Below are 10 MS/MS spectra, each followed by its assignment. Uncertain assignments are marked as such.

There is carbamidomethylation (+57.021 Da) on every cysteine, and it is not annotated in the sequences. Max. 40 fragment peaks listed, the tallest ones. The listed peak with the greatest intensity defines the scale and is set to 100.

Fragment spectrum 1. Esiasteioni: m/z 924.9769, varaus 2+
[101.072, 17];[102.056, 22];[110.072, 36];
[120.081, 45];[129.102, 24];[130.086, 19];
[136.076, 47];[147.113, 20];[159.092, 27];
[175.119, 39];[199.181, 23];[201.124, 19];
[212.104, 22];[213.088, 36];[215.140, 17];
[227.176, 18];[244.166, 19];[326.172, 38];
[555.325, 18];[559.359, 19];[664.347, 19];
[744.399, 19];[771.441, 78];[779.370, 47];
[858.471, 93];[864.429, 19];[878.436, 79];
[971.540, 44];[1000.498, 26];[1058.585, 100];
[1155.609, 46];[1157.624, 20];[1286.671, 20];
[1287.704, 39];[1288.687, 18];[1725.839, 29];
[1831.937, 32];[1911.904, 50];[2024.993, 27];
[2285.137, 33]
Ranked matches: no reliable match

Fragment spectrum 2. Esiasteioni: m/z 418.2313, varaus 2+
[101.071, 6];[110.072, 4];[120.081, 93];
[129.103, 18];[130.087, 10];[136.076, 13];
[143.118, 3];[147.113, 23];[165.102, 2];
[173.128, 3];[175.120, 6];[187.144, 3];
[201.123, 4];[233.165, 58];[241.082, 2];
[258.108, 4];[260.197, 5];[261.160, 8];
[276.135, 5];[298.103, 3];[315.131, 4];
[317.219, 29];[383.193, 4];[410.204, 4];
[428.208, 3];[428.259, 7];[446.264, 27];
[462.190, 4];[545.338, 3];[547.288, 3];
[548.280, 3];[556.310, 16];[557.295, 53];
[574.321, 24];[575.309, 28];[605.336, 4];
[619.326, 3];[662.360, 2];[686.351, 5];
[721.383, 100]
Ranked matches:
#1 FLEEGLK (0.90)
PTMs: none
Bond coverage: 5 of 6
Fragment matches:
[101.071, 6] (unassigned);[110.072, 4] (unassigned);[120.081, 93] (immonium F);
[129.103, 18] (y1-H2O);[130.087, 10] (y1-NH3);[136.076, 13] (unassigned);
[143.118, 3] (unassigned);[147.113, 23] (y1);[165.102, 2] (unassigned);
[173.128, 3] (unassigned);[175.120, 6] (unassigned);[187.144, 3] (unassigned);
[201.123, 4] (unassigned);[233.165, 58] (a2);[241.082, 2] (unassigned);
[258.108, 4] (unassigned);[260.197, 5] (y2);[261.160, 8] (b2);
[276.135, 5] (unassigned);[298.103, 3] (unassigned);[315.131, 4] (unassigned);
[317.219, 29] (y3);[383.193, 4] (unassigned);[410.204, 4] (unassigned);
[428.208, 3] (unassigned);[428.259, 7] (unassigned);[446.264, 27] (y4);
[462.190, 4] (unassigned);[545.338, 3] (unassigned);[547.288, 3] (unassigned);
[548.280, 3] (unassigned);[556.310, 16] (unassigned);[557.295, 53] (y5-H2O);
[574.321, 24] (unassigned);[575.309, 28] (y5);[605.336, 4] (unassigned);
[619.326, 3] (unassigned);[662.360, 2] (unassigned);[686.351, 5] (unassigned);
[721.383, 100] (unassigned)

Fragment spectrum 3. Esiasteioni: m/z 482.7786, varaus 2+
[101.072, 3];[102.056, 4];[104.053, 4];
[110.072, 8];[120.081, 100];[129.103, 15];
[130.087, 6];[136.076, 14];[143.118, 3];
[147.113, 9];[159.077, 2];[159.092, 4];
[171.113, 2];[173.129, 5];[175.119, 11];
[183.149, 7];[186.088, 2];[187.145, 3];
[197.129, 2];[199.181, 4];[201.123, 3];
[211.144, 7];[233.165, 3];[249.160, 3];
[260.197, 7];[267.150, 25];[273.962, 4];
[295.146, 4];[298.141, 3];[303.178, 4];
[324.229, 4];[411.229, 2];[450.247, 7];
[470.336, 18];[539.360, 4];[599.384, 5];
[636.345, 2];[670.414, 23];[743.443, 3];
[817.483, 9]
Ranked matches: unidentified

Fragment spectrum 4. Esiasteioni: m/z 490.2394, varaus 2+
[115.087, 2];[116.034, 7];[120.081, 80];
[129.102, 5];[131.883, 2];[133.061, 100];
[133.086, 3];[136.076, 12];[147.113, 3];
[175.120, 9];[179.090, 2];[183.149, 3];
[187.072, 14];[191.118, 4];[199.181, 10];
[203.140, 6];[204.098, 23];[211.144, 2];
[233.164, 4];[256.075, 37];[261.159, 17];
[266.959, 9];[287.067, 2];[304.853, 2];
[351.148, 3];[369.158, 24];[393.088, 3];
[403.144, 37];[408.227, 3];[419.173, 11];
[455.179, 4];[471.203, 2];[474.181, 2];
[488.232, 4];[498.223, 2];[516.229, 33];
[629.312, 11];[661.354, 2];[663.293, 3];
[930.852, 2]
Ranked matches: not identified

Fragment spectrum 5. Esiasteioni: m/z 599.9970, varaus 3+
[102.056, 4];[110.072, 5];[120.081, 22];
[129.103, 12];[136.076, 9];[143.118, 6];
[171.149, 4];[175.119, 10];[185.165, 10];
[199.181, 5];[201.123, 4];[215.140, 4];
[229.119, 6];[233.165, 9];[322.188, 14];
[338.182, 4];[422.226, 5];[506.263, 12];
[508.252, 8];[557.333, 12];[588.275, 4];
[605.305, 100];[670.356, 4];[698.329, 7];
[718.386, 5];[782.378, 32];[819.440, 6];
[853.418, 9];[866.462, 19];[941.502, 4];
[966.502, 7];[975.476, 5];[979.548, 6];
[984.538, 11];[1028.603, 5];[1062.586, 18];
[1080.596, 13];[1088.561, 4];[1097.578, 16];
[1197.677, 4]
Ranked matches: no peptide assigned

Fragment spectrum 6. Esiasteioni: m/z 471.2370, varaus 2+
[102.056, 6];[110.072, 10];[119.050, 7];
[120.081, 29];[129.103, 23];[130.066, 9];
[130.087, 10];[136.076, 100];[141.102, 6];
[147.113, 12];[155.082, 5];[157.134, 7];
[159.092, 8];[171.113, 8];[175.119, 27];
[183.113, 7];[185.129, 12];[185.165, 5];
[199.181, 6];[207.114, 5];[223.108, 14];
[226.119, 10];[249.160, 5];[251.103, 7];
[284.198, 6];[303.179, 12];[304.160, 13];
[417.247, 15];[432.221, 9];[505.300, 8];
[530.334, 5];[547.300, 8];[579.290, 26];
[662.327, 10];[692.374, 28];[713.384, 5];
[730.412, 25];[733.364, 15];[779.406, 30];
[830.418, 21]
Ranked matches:
#1 (pyro)-QADNLIER (0.75)
Fragment matches:
[102.056, 6] (immonium E);[110.072, 10] (unassigned);[119.050, 7] (unassigned);
[120.081, 29] (unassigned);[129.103, 23] (unassigned);[130.066, 9] (unassigned);
[130.087, 10] (unassigned);[136.076, 100] (unassigned);[141.102, 6] (unassigned);
[147.113, 12] (unassigned);[155.082, 5] (a2);[157.134, 7] (unassigned);
[159.092, 8] (unassigned);[171.113, 8] (unassigned);[175.119, 27] (y1);
[183.113, 7] (unassigned);[185.129, 12] (unassigned);[185.165, 5] (unassigned);
[199.181, 6] (unassigned);[207.114, 5] (unassigned);[223.108, 14] (unassigned);
[226.119, 10] (unassigned);[249.160, 5] (unassigned);[251.103, 7] (unassigned);
[284.198, 6] (unassigned);[303.179, 12] (unassigned);[304.160, 13] (y2);
[417.247, 15] (y3);[432.221, 9] (unassigned);[505.300, 8] (unassigned);
[530.334, 5] (y4);[547.300, 8] (unassigned);[579.290, 26] (unassigned);
[662.327, 10] (unassigned);[692.374, 28] (unassigned);[713.384, 5] (unassigned);
[730.412, 25] (unassigned);[733.364, 15] (unassigned);[779.406, 30] (unassigned);
[830.418, 21] (unassigned)

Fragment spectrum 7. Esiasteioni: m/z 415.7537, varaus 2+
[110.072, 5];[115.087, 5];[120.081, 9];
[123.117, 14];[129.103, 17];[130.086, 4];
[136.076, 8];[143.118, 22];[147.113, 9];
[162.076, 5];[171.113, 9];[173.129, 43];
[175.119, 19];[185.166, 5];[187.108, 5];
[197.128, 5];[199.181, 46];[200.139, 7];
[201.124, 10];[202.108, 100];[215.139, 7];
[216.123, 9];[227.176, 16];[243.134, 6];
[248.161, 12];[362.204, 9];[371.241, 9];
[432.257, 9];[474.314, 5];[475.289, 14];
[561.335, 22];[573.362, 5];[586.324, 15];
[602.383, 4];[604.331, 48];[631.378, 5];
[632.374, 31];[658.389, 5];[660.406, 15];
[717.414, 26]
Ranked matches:
#1 LLELNTK (0.95)
PTMs: none
Bond coverage: 6 of 6
Fragment matches:
[110.072, 5] (unassigned);[115.087, 5] (unassigned);[120.081, 9] (unassigned);
[123.117, 14] (unassigned);[129.103, 17] (y1-H2O);[130.086, 4] (y1-NH3);
[136.076, 8] (unassigned);[143.118, 22] (unassigned);[147.113, 9] (y1);
[162.076, 5] (unassigned);[171.113, 9] (unassigned);[173.129, 43] (unassigned);
[175.119, 19] (unassigned);[185.166, 5] (unassigned);[187.108, 5] (unassigned);
[197.128, 5] (unassigned);[199.181, 46] (a2);[200.139, 7] (unassigned);
[201.124, 10] (unassigned);[202.108, 100] (unassigned);[215.139, 7] (unassigned);
[216.123, 9] (unassigned);[227.176, 16] (b2);[243.134, 6] (unassigned);
[248.161, 12] (y2);[362.204, 9] (y3);[371.241, 9] (unassigned);
[432.257, 9] (unassigned);[474.314, 5] (unassigned);[475.289, 14] (y4);
[561.335, 22] (unassigned);[573.362, 5] (unassigned);[586.324, 15] (y5-H2O);
[602.383, 4] (unassigned);[604.331, 48] (y5);[631.378, 5] (unassigned);
[632.374, 31] (unassigned);[658.389, 5] (unassigned);[660.406, 15] (unassigned);
[717.414, 26] (y6)

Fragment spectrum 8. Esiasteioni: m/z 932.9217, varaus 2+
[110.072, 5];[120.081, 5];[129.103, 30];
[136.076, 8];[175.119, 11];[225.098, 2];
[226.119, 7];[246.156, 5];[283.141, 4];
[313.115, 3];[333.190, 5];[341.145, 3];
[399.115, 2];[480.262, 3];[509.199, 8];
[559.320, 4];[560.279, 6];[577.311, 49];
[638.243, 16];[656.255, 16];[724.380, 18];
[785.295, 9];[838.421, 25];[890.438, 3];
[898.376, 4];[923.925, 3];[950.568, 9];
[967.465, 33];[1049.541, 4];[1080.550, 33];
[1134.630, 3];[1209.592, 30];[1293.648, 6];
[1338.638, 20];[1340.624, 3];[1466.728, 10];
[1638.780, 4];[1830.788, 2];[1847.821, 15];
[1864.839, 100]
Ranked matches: unassigned

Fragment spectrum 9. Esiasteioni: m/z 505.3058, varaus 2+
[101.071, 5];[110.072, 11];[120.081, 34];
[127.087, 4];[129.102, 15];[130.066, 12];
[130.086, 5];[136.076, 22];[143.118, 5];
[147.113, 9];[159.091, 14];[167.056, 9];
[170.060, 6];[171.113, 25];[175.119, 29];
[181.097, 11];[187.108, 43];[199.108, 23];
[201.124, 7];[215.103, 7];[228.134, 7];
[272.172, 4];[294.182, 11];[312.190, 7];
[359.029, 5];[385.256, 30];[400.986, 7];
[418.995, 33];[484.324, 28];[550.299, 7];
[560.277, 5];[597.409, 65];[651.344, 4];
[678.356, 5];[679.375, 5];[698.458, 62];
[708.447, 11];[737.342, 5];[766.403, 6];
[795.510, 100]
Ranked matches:
#1 DVPTIVPLR (0.98)
PTMs: none
Bond coverage: 6 of 8
Fragment matches:
[101.071, 5] (unassigned);[110.072, 11] (unassigned);[120.081, 34] (unassigned);
[127.087, 4] (unassigned);[129.102, 15] (unassigned);[130.066, 12] (unassigned);
[130.086, 5] (unassigned);[136.076, 22] (unassigned);[143.118, 5] (unassigned);
[147.113, 9] (unassigned);[159.091, 14] (unassigned);[167.056, 9] (unassigned);
[170.060, 6] (unassigned);[171.113, 25] (int(PT-CO));[175.119, 29] (y1);
[181.097, 11] (int(PT-H2O));[187.108, 43] (a2);[199.108, 23] (int(PT));
[201.124, 7] (unassigned);[215.103, 7] (b2);[228.134, 7] (unassigned);
[272.172, 4] (unassigned);[294.182, 11] (int(PTI-H2O));[312.190, 7] (int(PTI));
[359.029, 5] (unassigned);[385.256, 30] (y3);[400.986, 7] (unassigned);
[418.995, 33] (unassigned);[484.324, 28] (y4);[550.299, 7] (unassigned);
[560.277, 5] (unassigned);[597.409, 65] (y5);[651.344, 4] (unassigned);
[678.356, 5] (unassigned);[679.375, 5] (unassigned);[698.458, 62] (y6);
[708.447, 11] (unassigned);[737.342, 5] (unassigned);[766.403, 6] (unassigned);
[795.510, 100] (y7)

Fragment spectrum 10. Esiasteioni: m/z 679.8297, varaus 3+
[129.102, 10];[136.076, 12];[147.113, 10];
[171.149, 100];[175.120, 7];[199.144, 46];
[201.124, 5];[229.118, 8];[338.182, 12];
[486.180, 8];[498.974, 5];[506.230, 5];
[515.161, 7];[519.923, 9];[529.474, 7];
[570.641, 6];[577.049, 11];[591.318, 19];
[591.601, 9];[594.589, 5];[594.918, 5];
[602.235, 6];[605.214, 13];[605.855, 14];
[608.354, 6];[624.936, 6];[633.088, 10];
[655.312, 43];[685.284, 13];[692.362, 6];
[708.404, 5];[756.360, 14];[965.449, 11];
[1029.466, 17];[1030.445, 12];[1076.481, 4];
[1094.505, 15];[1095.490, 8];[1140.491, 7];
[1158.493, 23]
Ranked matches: no peptide assigned

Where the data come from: Species sampled: Trypanosoma brucei. Peptides were generated by digestion with trypsin. The instrument used was Q Exactive. The software merged each recognised isotope cluster into one peak at charge 1.